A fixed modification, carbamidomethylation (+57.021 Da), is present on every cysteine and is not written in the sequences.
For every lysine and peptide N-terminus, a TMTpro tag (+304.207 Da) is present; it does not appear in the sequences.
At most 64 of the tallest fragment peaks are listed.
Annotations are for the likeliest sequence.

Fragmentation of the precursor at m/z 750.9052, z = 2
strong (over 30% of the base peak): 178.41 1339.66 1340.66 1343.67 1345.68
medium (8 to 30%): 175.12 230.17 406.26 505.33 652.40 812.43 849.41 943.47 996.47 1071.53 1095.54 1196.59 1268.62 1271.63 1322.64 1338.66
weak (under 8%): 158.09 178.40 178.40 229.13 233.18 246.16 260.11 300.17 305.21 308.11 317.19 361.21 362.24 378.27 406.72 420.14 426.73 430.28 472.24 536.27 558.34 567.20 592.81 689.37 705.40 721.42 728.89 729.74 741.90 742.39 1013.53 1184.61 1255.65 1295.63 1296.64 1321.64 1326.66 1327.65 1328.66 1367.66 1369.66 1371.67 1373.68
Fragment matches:
y1: 175.12
y2: 246.16
y3: 317.19
y4: 430.28
y5: 558.34
y6: 689.37
y7: 849.41
y8: 996.47
y9: 1095.54
b1: 406.26
b2: 505.33
b3: 652.40
b4: 812.43
b5: 943.47
b6: 1071.53
b7: 1184.61
b8: 1255.65
y1-NH3: 158.09
y2-NH3: 229.13
y3-NH3: 300.17
a1: 378.27
p-H2O^2+: 741.90
p-NH3^2+: 742.39
int CMQ: 420.14
int FCMQ: 567.20
cleaved tag: 305.21
Peptide call: TVFCMQLAAR
How sure: very strong
Mods: only the fixed ones; Calculated mass: 1499.7913 Da; Matched intensity: 28%; Cleavages seen: 9 of 9; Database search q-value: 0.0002; Precursor neutral mass: 1499.796 Da; Stretches of unproven order: none

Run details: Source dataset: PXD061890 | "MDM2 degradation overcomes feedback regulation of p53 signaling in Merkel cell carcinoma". Sample source (organism): Homo sapiens. The peptides result from digestion with trypsin. Acquisition: HCD on Orbitrap Fusion Lumos.